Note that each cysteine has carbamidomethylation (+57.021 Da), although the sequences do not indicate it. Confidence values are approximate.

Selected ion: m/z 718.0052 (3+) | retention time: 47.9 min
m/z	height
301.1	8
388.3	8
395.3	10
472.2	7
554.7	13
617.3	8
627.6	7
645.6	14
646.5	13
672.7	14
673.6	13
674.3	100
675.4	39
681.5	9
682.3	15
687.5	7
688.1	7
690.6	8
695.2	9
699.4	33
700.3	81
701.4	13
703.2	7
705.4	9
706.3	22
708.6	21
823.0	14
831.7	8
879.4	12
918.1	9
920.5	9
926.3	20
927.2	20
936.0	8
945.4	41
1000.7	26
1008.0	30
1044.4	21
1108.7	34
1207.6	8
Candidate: HYNEEGSQVYNDAHILEK(+6) (almost certain, 99%)
Molecular formula: C87[13C]6H136N26O33
Intensity explained: 43%
Backbone bonds with an ion: 9 of 17
Organism: Mus musculus
Precursor neutral mass: 2150.994 Da
Order not fixed by the main ion series: N3-V9, Y10-N11, D12-A13
Ion assignments: 301.1 b2, 395.3 y3, 554.7 y9++, 627.6 y5-H2O, 645.6 y5, 672.7 y17+++, 699.4 y6-NH3, 703.2 y12-H2O++, 823.0 b14++, 831.7 y7, 879.4 b15++, 926.3 y16++, 936.0 b16++, 945.4 b8 or y8, 1000.7 b17++, 1008.0 y17++, 1044.4 b9, 1108.7 y9, 1207.6 y10 or b10

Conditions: The specimen is from Mus musculus. The enzyme used for digestion was trypsin. Spectra were acquired on LTQ Orbitrap. Low-resolution MS/MS; allow 0.5 m/z on fragment masses.